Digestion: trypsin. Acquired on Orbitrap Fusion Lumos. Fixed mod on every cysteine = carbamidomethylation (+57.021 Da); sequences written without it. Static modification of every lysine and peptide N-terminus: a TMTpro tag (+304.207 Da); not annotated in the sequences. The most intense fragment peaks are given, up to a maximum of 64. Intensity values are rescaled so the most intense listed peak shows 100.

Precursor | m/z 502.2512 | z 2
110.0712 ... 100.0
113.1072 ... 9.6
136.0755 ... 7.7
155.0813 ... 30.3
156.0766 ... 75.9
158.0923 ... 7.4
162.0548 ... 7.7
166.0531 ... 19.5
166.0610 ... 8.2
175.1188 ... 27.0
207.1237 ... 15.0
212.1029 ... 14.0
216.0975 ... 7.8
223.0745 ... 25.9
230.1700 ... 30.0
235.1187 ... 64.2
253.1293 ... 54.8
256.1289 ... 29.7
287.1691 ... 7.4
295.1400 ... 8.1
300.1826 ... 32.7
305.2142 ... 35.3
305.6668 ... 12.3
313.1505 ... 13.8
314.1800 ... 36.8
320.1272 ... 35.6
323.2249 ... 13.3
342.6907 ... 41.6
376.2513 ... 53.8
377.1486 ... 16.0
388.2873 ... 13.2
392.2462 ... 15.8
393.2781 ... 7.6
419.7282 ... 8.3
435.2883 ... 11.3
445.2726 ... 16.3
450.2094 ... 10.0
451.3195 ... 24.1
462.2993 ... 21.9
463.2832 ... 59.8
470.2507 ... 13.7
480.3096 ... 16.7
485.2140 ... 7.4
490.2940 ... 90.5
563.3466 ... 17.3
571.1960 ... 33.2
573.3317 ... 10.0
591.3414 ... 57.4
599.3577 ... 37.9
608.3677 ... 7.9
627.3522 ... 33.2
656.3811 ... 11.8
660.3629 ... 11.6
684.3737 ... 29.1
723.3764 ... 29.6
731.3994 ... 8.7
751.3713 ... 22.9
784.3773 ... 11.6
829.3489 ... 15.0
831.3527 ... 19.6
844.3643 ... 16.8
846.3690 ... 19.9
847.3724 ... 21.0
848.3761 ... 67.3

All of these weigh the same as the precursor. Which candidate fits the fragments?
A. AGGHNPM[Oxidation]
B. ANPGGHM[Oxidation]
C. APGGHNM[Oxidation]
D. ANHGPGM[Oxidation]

It is D, ANHGPGM[Oxidation]. Matching b and y ions: 7 for A, 4 for B, 3 for C and 10 for D.

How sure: confident, 99%
Peak annotations:
  110.0712 immonium H
  490.2940 b2+
  376.2513 b1+
  342.6907 b4++
  599.3577 a3+
  320.1272 y3+
  305.2142 cleaved tag
  627.3522 b3+
  256.1289 y3-CH4SO+
  684.3737 b4+
  223.0745 y2+
  462.2993 a2+
  166.0531 y1+
  377.1486 y4+
  212.1029 internal GPG
  313.1505 y4-CH4SO+
  470.2507 prec-CH4SO++
  656.3811 a4+
  450.2094 y5-CH4SO+
  419.7282 b6++